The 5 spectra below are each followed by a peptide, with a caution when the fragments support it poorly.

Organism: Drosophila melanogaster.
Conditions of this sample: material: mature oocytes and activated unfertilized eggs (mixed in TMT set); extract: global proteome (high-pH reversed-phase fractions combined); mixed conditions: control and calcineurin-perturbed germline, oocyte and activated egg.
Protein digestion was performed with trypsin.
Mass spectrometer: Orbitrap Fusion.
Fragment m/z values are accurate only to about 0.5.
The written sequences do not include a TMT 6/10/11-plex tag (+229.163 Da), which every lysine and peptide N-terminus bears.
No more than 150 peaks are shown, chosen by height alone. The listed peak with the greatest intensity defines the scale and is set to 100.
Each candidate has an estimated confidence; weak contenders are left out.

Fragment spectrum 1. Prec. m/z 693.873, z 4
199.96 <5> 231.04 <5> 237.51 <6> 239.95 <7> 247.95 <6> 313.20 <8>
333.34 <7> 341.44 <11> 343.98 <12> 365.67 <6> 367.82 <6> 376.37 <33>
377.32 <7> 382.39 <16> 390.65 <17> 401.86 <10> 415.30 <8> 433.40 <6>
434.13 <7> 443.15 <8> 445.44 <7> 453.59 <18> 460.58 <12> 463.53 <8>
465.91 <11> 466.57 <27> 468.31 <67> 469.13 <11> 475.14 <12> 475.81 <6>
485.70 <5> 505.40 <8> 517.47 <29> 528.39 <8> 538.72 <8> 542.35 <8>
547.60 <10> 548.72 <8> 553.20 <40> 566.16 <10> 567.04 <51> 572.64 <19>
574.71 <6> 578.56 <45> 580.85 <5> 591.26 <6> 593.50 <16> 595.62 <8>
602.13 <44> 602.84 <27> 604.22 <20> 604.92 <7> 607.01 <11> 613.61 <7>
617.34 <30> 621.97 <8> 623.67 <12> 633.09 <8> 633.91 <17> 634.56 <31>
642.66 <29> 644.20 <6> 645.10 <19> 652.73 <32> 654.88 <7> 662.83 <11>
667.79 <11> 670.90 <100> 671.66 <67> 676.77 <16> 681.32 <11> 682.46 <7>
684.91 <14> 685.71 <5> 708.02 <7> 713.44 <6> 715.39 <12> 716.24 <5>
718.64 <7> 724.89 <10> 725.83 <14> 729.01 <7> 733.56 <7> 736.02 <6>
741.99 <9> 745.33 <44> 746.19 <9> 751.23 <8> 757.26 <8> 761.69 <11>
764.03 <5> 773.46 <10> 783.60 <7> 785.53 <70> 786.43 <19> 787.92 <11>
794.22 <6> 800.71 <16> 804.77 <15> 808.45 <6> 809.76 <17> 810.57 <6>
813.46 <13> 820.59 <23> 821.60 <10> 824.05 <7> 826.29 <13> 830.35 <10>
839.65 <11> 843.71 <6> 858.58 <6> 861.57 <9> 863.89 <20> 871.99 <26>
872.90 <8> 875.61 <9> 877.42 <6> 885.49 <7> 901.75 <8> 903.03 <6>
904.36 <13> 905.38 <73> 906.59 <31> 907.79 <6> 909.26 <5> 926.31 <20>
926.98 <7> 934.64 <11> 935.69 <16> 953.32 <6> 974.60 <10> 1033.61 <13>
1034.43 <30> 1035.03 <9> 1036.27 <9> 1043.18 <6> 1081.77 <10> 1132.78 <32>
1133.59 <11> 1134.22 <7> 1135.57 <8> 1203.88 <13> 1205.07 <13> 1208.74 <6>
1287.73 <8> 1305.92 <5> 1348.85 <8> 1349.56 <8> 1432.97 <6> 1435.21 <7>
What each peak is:
y1: 376.37
y1 iso1: 377.32
y4(2+): 466.57
b3: 542.35
b8(2+): 567.04
y6(2+): 578.56
b9-H2O(2+) or y7-H3PO4(2+): 593.50
b9(2+): 602.13
b10-H3PO4(2+): 604.22
y8-H3PO4(2+): 621.97
y7(2+): 642.66
b10(2+): 652.73
y8(2+): 670.90
y2: 733.56
b12(2+): 745.33
y10(2+): 785.53
b13-H2O(2+): 800.71
b13(2+): 809.76
b6: 905.38
y13(2+): 934.64
b7: 1033.61
b8: 1132.78
b8 iso1: 1133.59
b9: 1203.88
b11: 1432.97
Top hit: LQAS(+79.97)PVQVATQGQGS(+79.97)PTKK
Est. probability: 98%
Chemical formula: C106[13C]12H203N28[15N]3O40P2
Protein match: BRCA2-interacting transcriptional repressor EMSY (EMSY, Q9VQ58)
Position in protein: 435-453
Residues the ladder does not order: L1-A3, S4-V6, G14-S15, P16-T17

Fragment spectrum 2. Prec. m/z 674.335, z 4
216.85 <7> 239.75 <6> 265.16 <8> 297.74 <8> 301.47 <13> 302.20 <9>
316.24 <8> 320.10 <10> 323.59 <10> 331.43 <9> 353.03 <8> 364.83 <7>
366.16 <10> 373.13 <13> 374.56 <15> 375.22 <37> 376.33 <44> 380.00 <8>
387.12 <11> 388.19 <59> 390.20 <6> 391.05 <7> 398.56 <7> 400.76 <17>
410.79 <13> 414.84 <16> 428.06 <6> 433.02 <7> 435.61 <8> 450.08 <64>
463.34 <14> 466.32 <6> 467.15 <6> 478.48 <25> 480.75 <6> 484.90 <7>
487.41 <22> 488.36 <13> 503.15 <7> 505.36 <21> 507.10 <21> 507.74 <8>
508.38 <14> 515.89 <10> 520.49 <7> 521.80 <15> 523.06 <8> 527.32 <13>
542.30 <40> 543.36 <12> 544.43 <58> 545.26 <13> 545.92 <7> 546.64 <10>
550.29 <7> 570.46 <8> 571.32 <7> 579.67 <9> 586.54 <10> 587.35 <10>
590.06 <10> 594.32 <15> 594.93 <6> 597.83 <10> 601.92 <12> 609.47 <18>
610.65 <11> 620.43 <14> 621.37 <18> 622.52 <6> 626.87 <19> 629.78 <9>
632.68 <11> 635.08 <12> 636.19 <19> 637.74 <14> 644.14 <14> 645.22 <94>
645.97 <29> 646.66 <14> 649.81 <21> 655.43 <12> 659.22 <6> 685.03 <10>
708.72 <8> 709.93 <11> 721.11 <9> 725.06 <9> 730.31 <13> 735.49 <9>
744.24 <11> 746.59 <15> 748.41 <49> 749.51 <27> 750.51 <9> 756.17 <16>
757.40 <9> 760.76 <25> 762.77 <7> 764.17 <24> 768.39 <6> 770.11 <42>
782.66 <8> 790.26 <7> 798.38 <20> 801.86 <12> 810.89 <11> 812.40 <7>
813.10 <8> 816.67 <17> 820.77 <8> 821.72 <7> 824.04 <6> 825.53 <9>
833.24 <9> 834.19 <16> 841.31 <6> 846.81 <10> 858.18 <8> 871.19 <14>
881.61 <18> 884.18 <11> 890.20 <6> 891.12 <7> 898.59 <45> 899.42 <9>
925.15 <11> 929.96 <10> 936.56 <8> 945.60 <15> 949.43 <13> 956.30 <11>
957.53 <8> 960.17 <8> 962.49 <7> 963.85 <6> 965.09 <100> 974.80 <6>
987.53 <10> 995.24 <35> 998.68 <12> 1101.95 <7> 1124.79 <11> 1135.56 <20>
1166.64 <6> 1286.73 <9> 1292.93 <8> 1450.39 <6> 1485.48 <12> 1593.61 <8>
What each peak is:
y4: 388.19
y10(2+) or b6(2+): 450.08
y5: 487.41
y12(2+): 521.80
b3: 542.30
b3 iso1: 543.36
y6: 544.43
y6 iso1: 545.26
y7: 645.22
p-H3PO4(4+): 649.81
b12-H3PO4(2+): 721.11
y8: 744.24
b12(2+): 770.11
b5: 798.38
y17(2+): 813.10
y10 or y19(2+): 898.59
y21-H3PO4(2+): 963.85
b10-H3PO4: 1286.73
Top hit: AIQQQTGNFS(+79.97)PGNSGPGVTGVGVGR
Est. probability: 95%
Chemical formula: C108[13C]4H182N34[15N]O40P
Protein match: Regulator of nonsense transcripts 1 homolog (Upf1, Q9VYS3)
Position in protein: 1056-1080
Residues the ladder does not order: A1-Q3, T6-N8, F9-G12, S14-G17, G22-R25

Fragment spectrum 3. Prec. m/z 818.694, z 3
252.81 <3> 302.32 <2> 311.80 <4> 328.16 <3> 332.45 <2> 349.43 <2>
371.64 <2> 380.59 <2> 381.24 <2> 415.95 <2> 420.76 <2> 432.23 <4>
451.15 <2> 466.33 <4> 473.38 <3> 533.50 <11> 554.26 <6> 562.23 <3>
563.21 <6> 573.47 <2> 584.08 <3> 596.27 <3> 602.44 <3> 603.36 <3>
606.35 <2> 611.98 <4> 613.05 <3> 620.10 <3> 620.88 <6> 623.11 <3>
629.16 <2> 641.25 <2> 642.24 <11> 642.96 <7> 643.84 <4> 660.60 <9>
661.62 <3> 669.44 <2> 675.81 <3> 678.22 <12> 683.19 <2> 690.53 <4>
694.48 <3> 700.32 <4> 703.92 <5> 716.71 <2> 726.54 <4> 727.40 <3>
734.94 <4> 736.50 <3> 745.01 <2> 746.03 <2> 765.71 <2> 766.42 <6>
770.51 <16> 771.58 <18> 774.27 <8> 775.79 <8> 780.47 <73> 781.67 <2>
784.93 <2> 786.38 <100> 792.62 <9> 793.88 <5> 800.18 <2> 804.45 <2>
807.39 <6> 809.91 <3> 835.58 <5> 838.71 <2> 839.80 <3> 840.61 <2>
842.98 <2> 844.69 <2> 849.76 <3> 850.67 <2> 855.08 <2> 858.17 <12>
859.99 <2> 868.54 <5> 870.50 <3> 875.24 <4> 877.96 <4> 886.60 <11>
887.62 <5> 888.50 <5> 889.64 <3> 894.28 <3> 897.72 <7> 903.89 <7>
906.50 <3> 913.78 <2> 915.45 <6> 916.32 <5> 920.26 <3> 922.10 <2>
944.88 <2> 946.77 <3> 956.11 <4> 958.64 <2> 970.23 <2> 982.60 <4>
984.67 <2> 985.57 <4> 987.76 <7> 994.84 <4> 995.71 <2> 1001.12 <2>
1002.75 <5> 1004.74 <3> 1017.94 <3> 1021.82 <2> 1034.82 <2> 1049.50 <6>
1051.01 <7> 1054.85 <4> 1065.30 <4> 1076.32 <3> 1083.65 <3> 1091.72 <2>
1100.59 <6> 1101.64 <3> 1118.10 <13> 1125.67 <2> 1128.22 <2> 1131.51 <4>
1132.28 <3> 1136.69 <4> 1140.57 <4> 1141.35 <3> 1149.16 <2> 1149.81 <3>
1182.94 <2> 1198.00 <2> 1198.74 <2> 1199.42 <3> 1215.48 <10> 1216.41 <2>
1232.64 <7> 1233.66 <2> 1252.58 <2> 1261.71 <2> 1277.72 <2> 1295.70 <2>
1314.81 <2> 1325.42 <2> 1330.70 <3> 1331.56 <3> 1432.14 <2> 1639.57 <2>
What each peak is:
y4: 533.50
y5-H3PO4: 602.44
b4: 660.60
b4 iso1: 661.62
b10(2+): 678.22
y5: 700.32
b12(2+): 770.51
p-H3PO4(3+): 786.38
b6: 886.60
b6 iso1: 887.62
y8-H3PO4: 888.50
y8-H3PO4 iso1: 889.64
y7: 915.45
b7: 987.76
b18-H3PO4(2+): 1091.72
y9: 1100.59
y9 iso1: 1101.64
y10: 1215.48
y10 iso1: 1216.41
y11-H3PO4: 1232.64
y11-H3PO4 iso1: 1233.66
y11: 1330.70
Top hit: ETLSPETHDDNANTS(+79.97)TQER
Est. probability: 50%
Also possible: ETLSPETHDDNANTST(+79.97)QER (prob. 45%)
Protein match: Protein purity of essence (poe, Q9VLT5)
Position in protein: 586-604

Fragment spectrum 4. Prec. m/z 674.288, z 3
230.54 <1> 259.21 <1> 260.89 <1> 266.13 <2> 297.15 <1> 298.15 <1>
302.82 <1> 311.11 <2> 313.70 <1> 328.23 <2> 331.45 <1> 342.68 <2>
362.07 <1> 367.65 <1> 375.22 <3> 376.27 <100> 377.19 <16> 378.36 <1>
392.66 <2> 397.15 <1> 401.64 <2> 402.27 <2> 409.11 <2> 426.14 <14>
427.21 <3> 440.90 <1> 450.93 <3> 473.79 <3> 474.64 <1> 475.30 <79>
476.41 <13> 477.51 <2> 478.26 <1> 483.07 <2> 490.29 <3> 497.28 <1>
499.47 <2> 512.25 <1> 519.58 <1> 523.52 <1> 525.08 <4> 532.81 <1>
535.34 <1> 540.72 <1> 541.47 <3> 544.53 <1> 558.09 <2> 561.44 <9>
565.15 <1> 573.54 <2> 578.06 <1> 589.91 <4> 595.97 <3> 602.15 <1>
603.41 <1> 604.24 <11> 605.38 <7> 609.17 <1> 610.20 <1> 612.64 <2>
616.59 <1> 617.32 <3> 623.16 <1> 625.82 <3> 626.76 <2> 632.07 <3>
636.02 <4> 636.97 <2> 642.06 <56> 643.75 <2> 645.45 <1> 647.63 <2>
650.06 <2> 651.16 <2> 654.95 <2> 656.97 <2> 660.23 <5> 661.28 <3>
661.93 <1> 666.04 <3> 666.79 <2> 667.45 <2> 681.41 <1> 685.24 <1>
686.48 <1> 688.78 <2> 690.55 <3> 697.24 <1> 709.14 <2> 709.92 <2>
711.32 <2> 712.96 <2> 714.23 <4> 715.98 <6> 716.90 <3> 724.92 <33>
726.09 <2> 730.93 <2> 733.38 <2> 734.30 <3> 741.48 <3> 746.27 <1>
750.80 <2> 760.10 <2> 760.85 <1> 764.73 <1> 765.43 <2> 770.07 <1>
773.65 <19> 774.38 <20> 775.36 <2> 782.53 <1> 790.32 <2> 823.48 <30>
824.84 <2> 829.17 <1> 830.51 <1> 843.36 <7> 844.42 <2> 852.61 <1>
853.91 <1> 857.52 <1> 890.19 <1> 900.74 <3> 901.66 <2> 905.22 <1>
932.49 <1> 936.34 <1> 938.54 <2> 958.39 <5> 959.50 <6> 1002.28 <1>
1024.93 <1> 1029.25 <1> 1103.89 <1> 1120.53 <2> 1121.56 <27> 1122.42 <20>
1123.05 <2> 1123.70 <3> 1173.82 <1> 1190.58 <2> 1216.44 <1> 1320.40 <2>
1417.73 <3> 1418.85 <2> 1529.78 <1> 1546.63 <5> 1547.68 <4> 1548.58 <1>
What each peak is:
y1: 376.27
y1 iso1: 377.19
y5-H3PO4(2+): 401.64
y5(2+): 450.93
y2: 475.30
y2 iso1: 476.41
b7(2+): 561.44
y7(2+): 589.91
b8-H3PO4(2+): 595.97
y3: 604.24
p-H3PO4(3+): 642.06
b9-H3PO4(2+): 660.23
b4: 714.23
b10-H3PO4(2+): 724.92
b10(2+): 773.65
b11(2+): 823.48
b5: 843.36
b5 iso1: 844.42
b6: 958.39
b7: 1121.56
b7 iso1: 1122.42
b8-H3PO4: 1190.58
b10: 1546.63
Top hit: TS(+79.97)SEEDYS(+79.97)EEVK
Est. probability: 50%
Also possible: T(+79.97)SSEEDYS(+79.97)EEVK (prob. 25%); TSS(+79.97)EEDYS(+79.97)EEVK (prob. 20%)
Protein match: Vitellogenin-1 (Yp1, P02843)
Position in protein: 184-195

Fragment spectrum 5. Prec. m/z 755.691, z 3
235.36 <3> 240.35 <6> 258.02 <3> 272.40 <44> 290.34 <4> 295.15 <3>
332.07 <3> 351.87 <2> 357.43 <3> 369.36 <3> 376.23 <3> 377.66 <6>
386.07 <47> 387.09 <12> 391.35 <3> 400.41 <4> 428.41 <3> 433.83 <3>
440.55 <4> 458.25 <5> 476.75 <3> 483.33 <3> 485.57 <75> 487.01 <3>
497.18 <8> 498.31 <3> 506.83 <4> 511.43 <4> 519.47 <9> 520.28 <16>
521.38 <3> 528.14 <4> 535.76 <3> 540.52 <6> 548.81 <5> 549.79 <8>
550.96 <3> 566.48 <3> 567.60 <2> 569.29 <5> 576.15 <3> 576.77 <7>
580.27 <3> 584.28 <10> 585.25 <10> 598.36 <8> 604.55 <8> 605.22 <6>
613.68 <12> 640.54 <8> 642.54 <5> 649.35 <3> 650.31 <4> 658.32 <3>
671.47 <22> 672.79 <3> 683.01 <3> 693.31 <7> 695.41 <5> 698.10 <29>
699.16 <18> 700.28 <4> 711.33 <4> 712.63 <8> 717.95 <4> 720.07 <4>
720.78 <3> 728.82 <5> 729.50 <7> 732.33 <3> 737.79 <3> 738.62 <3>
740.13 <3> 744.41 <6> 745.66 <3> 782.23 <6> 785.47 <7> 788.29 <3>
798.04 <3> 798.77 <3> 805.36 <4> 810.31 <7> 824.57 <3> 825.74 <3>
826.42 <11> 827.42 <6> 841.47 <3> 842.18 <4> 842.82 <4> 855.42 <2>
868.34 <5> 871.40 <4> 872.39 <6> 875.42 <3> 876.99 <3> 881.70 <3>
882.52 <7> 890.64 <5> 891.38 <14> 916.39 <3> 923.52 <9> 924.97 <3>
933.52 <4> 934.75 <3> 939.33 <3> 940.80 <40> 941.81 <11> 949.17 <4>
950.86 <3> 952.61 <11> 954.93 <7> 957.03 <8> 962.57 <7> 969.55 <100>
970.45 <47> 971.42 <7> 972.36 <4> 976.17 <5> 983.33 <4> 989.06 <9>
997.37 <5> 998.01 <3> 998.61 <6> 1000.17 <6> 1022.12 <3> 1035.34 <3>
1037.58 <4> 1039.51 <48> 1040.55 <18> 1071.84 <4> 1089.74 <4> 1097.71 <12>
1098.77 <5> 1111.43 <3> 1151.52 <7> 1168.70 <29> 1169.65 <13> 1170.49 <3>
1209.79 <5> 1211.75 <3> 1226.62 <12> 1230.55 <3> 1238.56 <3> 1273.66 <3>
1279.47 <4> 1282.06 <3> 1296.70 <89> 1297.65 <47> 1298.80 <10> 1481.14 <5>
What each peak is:
y2: 272.40
y3: 386.07
y3 iso1: 387.09
a2: 483.33
y8(2+) or y4: 485.57
b2: 511.43
b7(2+): 520.28
b3: 598.36
y10(2+) or b4-H3PO4: 613.68
y5: 671.47
y6: 785.47
b5: 826.42
b5 iso1: 827.42
b13(2+) or b14-H3PO4(2+): 891.38
b6-NH3: 923.52
b14(2+): 940.80
y8-NH3: 952.61
y8: 969.55
y8 iso1: 970.45
b7: 1039.51
b7 iso1: 1040.55
y9: 1097.71
y9 iso1: 1098.77
b8: 1168.70
b8 iso1: 1169.65
y10: 1226.62
b9: 1296.70
b9 iso1: 1297.65
Top hit: S(+79.97)NSLDNVEQPSNWVNPR
Est. probability: 60%
Also possible: SNS(+79.97)LDNVEQPSNWVNPR (prob. 40%)